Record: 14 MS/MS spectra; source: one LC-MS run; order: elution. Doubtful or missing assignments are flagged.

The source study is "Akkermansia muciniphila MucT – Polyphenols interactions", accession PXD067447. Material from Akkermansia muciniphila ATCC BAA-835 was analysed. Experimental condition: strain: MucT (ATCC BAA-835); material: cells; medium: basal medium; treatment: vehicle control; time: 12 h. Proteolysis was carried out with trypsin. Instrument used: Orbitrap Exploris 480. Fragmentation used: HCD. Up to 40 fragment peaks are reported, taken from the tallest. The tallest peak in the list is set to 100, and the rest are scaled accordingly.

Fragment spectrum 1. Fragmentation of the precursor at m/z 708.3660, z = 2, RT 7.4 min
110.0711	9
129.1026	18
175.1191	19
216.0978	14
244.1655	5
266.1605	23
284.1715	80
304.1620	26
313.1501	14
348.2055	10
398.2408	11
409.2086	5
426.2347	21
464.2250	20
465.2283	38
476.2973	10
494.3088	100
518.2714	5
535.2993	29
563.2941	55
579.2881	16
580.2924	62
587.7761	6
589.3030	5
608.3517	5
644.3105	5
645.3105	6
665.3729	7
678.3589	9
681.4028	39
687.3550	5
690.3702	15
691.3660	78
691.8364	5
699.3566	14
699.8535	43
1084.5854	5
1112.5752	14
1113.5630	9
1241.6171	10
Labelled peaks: y1 +R = 175.1191; y2 +E = 304.1620; y4 +RE = 589.3030; y9++ = 587.7761; y10++ +L = 644.3105; b9 = 1112.5752; b10 +E = 1241.6171; prec-H2O++ = 699.3566; prec-NH3++ = 699.8535
Assignment: KLQEQAEREER (0.99)
Modified residues: none
Chemical formula: C57H98N20O22
Source protein: Peptidase M60 domain-containing protein (Amuc_1514, B2ULE8)
Species: Akkermansia muciniphila

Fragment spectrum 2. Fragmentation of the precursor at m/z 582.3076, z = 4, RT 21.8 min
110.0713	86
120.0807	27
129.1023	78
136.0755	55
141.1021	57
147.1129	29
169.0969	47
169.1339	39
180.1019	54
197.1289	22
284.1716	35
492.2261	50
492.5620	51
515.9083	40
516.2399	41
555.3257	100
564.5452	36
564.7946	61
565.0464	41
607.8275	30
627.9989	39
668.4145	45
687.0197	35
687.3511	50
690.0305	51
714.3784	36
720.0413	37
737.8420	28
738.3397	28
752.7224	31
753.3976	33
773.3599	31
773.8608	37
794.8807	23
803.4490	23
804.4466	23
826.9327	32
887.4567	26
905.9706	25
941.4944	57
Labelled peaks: y1 +K = 147.1129; y2 +H = 284.1716; y5 +SAL = 555.3257; y6 +I = 668.4145; y14++ = 826.9327; y17+++ +YDK = 687.0197; y18+++ +V = 720.0413; y19++++ +P = 564.5452; b2 +AP = 169.0969; b13++ = 773.3599; b13+++ = 515.9083; y1-H2O = 129.1023; a2 = 141.1021; immonium H = 110.0713; immonium Y = 136.0755; b13+++ iso1 = 516.2399; y19++++ iso1 = 564.7946; y19++++ iso2 = 565.0464; y17+++ iso1 = 687.3511; b13++ iso1 = 773.8608
Assignment: APVYDKDREGHYNLISALHK (0.90)
Modified residues: none
Chemical formula: C104H160N30O31
Source protein: Replication-associated recombination protein A (Amuc_1668, B2UM42)
Species: Akkermansia muciniphila

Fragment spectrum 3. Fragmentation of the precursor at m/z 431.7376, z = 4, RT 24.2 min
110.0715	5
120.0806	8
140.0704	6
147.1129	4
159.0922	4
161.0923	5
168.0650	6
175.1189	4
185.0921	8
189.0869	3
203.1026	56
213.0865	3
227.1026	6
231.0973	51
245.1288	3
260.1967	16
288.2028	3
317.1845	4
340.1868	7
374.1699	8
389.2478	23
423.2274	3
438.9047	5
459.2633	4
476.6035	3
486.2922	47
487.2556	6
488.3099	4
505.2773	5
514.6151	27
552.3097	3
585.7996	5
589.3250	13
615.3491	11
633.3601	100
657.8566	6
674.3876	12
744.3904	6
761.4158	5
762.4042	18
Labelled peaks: y1 +R = 175.1189; y9++ = 585.7996; b4-H2O = 423.2274; immonium H = 110.0715; immonium F = 120.0806; immonium W = 159.0922
Assignment: VNVQINGTWHRFPR (0.60)

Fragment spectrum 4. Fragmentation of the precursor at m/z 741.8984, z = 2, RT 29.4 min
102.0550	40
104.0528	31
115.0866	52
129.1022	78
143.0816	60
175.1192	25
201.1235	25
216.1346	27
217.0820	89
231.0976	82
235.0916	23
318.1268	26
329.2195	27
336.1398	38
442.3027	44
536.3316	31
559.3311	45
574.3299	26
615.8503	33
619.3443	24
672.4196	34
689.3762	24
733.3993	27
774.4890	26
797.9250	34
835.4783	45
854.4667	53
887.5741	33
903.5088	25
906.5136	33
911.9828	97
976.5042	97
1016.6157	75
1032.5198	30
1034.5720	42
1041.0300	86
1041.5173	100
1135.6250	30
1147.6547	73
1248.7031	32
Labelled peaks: y2 +ES = 235.0916; y3 +T = 336.1398; b2 +IS = 201.1235; b3 +K = 329.2195; b4 +I = 442.3027; b7 +KGF = 774.4890; b8 +L = 887.5741; b9 +E = 1016.6157; b10 +M = 1147.6547; b10++ = 574.3299; b11 +T = 1248.7031; b12++ +E = 689.3762; y2-H2O = 217.0820; y3-H2O = 318.1268; b11-H2O++ = 615.8503; immonium E = 102.0550; immonium M = 104.0528
Assignment: ISKIKGFLEMTES (0.99)
Modified residues: none
Chemical formula: C66H111N15O21S
Source protein: RNA polymerase sigma factor SigA (sigA, B2UM02)
Species: Akkermansia muciniphila
Looks chimeric with: AAEEDIERFQQAYLQQKR, charge 3, m/z 741.71; its peaks: b2 = 143.0816; y1 = 175.1192; y4 = 559.3311; y5 = 672.4196; y6 = 835.4783; y7 = 906.5136; y8 = 1034.5720

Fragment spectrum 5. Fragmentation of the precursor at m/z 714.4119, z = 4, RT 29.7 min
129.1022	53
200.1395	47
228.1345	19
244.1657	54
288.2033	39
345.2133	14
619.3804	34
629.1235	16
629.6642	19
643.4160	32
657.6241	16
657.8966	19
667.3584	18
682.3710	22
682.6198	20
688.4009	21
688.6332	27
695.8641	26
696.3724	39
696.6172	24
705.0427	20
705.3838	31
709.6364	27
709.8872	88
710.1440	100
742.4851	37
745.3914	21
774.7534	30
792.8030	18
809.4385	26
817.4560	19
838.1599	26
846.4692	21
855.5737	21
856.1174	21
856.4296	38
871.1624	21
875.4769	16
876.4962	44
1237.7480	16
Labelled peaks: y2 +PK = 244.1657; y3 +T = 345.2133; y6 +GKI = 643.4160; y7 +V = 742.4851; y8 +L = 855.5737; y12 = 1237.7480; y12++ = 619.3804; y24+++ = 838.1599; y25+++ +D = 876.4962; y25++++ = 657.6241; b2 +NL = 228.1345; b13++ = 695.8641; b14++ +V = 745.3914; b15++ +K = 809.4385; b18+++ +PGD = 629.6642; b19+++ +I = 667.3584; b25+++ = 871.1624; y1-H2O = 129.1022; a2 = 200.1395
Assignment: NLDHDGVIRIGAEVKPGDILVGKITPK (0.90)
Modified residues: none
Chemical formula: C127H216N36O38
Source protein: DNA-directed RNA polymerase subunit beta (rpoB, B2UQY2)
Species: Akkermansia muciniphila

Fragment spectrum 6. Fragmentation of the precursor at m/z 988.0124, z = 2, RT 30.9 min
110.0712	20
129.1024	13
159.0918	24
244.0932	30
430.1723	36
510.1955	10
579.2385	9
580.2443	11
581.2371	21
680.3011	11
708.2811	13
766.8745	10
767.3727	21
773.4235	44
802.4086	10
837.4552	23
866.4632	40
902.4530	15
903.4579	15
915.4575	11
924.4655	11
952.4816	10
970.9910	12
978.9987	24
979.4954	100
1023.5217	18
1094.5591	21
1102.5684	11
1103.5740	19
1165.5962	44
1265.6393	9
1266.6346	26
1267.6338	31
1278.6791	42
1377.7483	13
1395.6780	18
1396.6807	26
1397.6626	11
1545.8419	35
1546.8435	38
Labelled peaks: y6 = 837.4552; y9 +AAD = 1094.5591; y10 +A = 1165.5962; y11 +I = 1278.6791; y12 +V = 1377.7483; y14 +PA = 1545.8419; y14++ = 773.4235; y15++ +W = 866.4632; b2 +QD = 244.0932; b3 +W = 430.1723; b9 = 952.4816; b10 +A = 1023.5217; y1-H2O = 129.1024; y16-NH3++ = 915.4575; b4-NH3 = 510.1955; b5-NH3 = 581.2371; b6-NH3 = 680.3011; prec-H2O++ = 978.9987; prec-NH3++ = 979.4954; immonium W = 159.0918; y14 iso1 = 1546.8435
Assignment: QDWPAVIAAADKYRENK (0.99)
Modified residues: none
Chemical formula: C88H135N25O27
Source protein: Tetratricopeptide TPR_2 repeat protein (Amuc_0544, B2UP12)
Species: Akkermansia muciniphila
Looks chimeric with: MFYHEYSLTACGPLNAR, charge 2, m/z 986.96; its peaks: b4 = 579.2385; b5 = 708.2811; y9 = 902.4530; y11 = 1102.5684; y12 = 1265.6393

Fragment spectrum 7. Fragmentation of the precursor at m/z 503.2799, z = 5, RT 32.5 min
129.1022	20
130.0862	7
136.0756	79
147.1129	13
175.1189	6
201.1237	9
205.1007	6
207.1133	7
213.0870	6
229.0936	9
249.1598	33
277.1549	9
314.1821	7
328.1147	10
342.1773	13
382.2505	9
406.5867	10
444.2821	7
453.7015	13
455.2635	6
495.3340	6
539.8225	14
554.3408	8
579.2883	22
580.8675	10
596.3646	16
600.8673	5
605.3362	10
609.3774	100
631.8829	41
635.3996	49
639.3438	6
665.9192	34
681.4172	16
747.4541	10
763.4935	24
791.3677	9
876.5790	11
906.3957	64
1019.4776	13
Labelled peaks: y1 +R = 175.1189; y5 = 635.3996; y6 +K = 763.4935; y6++ = 382.2505; y7 +I = 876.5790; y8++ +L = 495.3340; y10++ +GN = 580.8675; y11++ +G = 609.3774; y11+++ = 406.5867; y12++ +L = 665.9192; y12+++ = 444.2821; y13++ +Y = 747.4541; b5 = 579.2883; b7 +PD = 791.3677; b8 +D = 906.3957; b8++ = 453.7015; b9 +I = 1019.4776; y11-NH3++ = 600.8673; a2 = 207.1133; internal PD = 213.0870; internal GGN = 229.0936; internal IY-CO = 249.1598; internal IY = 277.1549; internal PDD = 328.1147; internal LGGN = 342.1773; immonium Y = 136.0756
Assignment: SFRTSPDDIYLGGNLIKPLHLR (0.99)
Modified residues: none
Chemical formula: C114H182N32O32
Source protein: Transcription termination factor Rho (rho, B2UR37)
Species: Akkermansia muciniphila

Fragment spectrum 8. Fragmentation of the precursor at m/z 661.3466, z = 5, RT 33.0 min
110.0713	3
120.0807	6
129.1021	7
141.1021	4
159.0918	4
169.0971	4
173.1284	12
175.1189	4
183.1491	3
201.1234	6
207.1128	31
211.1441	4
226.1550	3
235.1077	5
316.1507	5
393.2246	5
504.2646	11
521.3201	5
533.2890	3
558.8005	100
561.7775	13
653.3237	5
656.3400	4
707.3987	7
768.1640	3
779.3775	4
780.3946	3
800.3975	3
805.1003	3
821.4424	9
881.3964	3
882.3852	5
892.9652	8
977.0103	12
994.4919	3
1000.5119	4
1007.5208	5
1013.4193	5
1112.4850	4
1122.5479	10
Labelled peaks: y1 +R = 175.1189; y4 +QMV = 533.2890; y9++ = 558.8005; y21+++ = 805.1003; b2 +SF = 235.1077; y5-NH3++ = 316.1507; a2 = 207.1128; internal PA-CO = 141.1021; internal PA = 169.0971; internal TV-CO = 173.1284; internal TV = 201.1234; internal PK = 226.1550; internal PAPKFD = 656.3400; immonium H = 110.0713; immonium F = 120.0807
Assignment: SFPAPKFDPTVTVSFHLTVDPRKSDQMVR (0.60)

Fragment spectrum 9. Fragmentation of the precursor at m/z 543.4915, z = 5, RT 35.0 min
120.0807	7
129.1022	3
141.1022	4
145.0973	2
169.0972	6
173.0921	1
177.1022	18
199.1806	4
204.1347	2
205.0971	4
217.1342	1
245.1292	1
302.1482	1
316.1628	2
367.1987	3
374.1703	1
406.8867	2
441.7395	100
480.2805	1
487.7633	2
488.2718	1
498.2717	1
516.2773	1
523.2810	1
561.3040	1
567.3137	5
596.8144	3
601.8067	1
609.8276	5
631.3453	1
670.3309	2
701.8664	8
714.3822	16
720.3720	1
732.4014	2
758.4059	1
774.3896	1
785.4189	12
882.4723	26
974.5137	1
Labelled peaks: y5 = 631.3453; y6 +T = 732.4014; y8 +EL = 974.5137; y8++ = 487.7633; y9++ +F = 561.3040; y10++ +P = 609.8276; y10+++ = 406.8867; y24^5 = 523.2810; b2 +TA = 173.0921; y6-H2O = 714.3822; y13-H2O++ = 758.4059; a2 = 145.0973; immonium F = 120.0807
Assignment: TAGSSHLVKDLADSLPFELTEAQKR (0.90)
Modified residues: none
Chemical formula: C118H193N33O40
Source protein: Probable DNA 3'-5' helicase RecG (Amuc_1212, B2URF2)
Species: Akkermansia muciniphila
Looks chimeric with: GFPAFSIYGK, charge 2, m/z 543.79; its peaks: y2 = 204.1347; b2 = 205.0971; b3 = 302.1482; y3 = 367.1987; y4 = 480.2805; y5 = 567.3137; b7 = 720.3720; y7 = 785.4189; y8 = 882.4723

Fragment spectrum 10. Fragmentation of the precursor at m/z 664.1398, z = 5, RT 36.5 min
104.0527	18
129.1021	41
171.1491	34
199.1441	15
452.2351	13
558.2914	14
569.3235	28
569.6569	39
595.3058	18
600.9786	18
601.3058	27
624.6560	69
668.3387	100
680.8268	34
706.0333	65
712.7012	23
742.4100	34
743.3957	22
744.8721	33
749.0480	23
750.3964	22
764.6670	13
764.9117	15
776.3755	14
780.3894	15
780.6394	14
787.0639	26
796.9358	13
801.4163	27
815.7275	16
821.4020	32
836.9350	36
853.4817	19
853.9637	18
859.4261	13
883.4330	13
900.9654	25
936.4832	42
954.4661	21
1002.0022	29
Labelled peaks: y8++ = 452.2351; y12++ = 680.8268; y13++ +K = 744.8721; y14++ +L = 801.4163; y15++ +A = 836.9350; y15+++ = 558.2914; y16++ +Q = 900.9654; y16+++ = 600.9786; y17++ +A = 936.4832; y17+++ = 624.6560; y18++ +M = 1002.0022; y18+++ = 668.3387; y19+++ +L = 706.0333; y20+++ +E = 749.0480; y21+++ +N = 787.0639; y22+++ +C = 821.4020; b2 +VV = 199.1441; b7 = 742.4100; a2 = 171.1491; immonium M = 104.0527
Assignment: VVKAQTDLCNELMAQALKAQEEGRTEEVGR (0.90)
Modified residues: none
Chemical formula: C137H234N42O49S2
Source protein: Protein translocase subunit SecA (secA, B2UPV6)
Species: Akkermansia muciniphila

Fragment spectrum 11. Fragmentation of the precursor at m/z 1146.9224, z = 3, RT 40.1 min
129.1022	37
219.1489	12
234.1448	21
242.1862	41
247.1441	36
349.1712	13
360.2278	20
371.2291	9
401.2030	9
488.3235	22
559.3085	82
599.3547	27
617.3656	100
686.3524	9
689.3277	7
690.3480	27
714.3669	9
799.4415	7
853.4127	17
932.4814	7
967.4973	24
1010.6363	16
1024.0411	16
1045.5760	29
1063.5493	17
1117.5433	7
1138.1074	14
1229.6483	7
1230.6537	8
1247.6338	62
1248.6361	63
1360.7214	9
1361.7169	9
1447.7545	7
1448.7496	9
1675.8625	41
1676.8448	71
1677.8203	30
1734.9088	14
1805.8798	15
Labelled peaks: b4 = 401.2030; y8-NH3 = 799.4415; y31-NH3++ = 1675.8625
Assignment: ADTLVEVEVTPNRPDLLSHNGMAYELAAISGR (0.45) or VPAADM[+15.9949]RPAIEKQLLAYQNQAMRTLGFAYR (0.15)
Another sequence also explains some of the peaks.
Looks chimeric with: FVLKEPMSLPSPIYMPIDSK, charge 2, m/z 1146.61; its peaks: y2 = 234.1448; b2 = 247.1441; y3 = 349.1712; b3 = 360.2278; b4 = 488.3235; y5 = 559.3085; b5 = 617.3656; y6 = 690.3480; y7 = 853.4127; b9 = 1045.5760; y9 = 1063.5493; y11 = 1247.6338; y12 = 1360.7214; y13 = 1447.7545

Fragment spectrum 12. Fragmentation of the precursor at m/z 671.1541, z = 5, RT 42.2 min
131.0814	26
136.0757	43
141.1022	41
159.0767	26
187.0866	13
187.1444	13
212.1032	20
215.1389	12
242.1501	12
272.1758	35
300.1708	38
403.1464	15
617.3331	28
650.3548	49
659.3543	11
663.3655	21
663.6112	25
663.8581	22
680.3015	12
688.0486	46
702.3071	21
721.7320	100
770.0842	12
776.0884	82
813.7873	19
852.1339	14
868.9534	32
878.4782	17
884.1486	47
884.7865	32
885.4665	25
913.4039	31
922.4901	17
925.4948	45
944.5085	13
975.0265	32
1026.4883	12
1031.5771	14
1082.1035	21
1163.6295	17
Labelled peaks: y15++ = 868.9534; y16++ +L = 925.4948; y16+++ = 617.3331; y17++ +V = 975.0265; y17+++ = 650.3548; y18++ +L = 1031.5771; y18+++ = 688.0486; y19++ +T = 1082.1035; y19+++ = 721.7320; y20++ +Y = 1163.6295; y20+++ = 776.0884; y21+++ +L = 813.7873; y23+++ +PN = 884.1486; y24+++ +D = 922.4901; b2 +LW = 300.1708; b6 = 702.3071; b8 +PN = 913.4039; b9 +L = 1026.4883; a2 = 272.1758; internal SA-CO = 131.0814; internal SA = 159.0767; internal TL-CO = 187.1444; internal PN = 212.1032; internal TL = 215.1389; internal SAED = 403.1464; immonium Y = 136.0757
Assignment: LWSAEDPNLYTLVLTLKRDGKTEEMVSSR (0.90)
Modified residues: none
Chemical formula: C147H239N39O48S
Source protein: beta-galactosidase (Amuc_0824, B2UQC2)
Species: Akkermansia muciniphila

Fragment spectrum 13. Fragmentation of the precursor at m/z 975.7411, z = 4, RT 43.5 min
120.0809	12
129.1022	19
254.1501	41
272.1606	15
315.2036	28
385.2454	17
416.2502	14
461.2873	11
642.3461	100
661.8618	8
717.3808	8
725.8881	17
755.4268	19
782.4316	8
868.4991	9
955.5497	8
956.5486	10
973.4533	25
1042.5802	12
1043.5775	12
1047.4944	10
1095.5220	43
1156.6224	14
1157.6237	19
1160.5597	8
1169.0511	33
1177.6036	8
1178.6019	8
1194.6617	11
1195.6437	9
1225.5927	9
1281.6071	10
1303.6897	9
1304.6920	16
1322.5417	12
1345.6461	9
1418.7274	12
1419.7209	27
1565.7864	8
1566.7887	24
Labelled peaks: y3 +WKK = 461.2873; y12 = 1322.5417; y17++ = 973.4533; y19++ +PF = 1095.5220; y20++ +F = 1169.0511; y21++ +I = 1225.5927; b10 = 1194.6617; b11++ +Q = 661.8618; b12++ +Q = 725.8881; b13++ +I = 782.4316; y1-H2O = 129.1022; b11-H2O = 1304.6920; b12-NH3++ = 717.3808; immonium F = 120.0809
Assignment: KFLKDTFNTVQQIFPFPYIHIGGDECPMGDWKK (0.90)
Modified residues: none
Chemical formula: C183H267N43O48S2
Source protein: beta-N-acetylhexosaminidase (Amuc_1032, B2UQX3)
Species: Akkermansia muciniphila

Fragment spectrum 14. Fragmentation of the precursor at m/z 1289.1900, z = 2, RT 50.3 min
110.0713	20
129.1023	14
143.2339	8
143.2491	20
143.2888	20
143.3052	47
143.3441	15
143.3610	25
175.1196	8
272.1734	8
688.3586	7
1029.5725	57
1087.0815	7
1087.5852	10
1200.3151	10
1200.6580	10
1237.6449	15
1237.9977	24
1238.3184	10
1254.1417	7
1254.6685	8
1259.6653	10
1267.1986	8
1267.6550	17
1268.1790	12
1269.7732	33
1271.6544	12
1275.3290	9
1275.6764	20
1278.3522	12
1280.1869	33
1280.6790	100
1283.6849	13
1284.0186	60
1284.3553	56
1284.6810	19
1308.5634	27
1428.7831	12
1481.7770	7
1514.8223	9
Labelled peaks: y1 +R = 175.1196; y20++ = 1029.5725; y21++ +D = 1087.0815; b13 = 1308.5634; prec-H2O++ = 1280.1869; prec-NH3++ = 1280.6790; y21++ iso1 = 1087.5852
Assignment: KFEDSSTGNGAVDAVIKAIERITR (0.60)